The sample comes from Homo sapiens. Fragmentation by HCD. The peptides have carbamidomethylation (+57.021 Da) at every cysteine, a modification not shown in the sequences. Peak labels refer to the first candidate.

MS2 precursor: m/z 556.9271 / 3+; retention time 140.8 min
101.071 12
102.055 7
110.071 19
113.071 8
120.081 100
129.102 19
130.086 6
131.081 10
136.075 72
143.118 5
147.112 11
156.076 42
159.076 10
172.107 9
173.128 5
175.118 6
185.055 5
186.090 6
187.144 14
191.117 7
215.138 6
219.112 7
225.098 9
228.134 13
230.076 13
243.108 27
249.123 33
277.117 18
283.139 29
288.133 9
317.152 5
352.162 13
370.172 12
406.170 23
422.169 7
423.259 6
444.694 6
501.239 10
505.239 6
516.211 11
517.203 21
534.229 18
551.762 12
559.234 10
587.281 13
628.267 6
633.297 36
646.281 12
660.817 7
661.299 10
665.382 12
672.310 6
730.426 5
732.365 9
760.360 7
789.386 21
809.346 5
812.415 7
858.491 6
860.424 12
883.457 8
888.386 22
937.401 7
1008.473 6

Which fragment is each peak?
156.076 (y_1 +H), 243.108 (y_2 +S), 406.170 (y_3 +Y), 534.229 (y_4 +Q), 633.297 (y_5 +V), 317.152 (y_5(2+)), 732.365 (y_6 +V), 789.386 (y_7 +G), 860.424 (y_8 +A), 277.117 (b_2 +FE), 646.281 (b_6), 809.346 (b_7 +Y), 937.401 (b_9 +AG), 225.098 (y_2-H2O), 517.203 (y_4-NH3), 628.267 (b_6-H2O), 249.123 (a_2), 228.134 (int. VQ), 283.139 (int. PGQ), 370.172 (int. PGQS), 101.071 (imm(Q)), 102.055 (imm(E)), 110.071 (imm(H)), 120.081 (imm(F)), 136.075 (imm(Y))

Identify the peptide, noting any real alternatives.
* FEPGQSYAGVVQYSH (confident, 99%)

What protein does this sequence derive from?
Collagen alpha-1(VI) chain (COL6A1, P12109), residues 653 to 667.

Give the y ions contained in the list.
y1, y2, y3, y4, y5, y6, y7 and y8.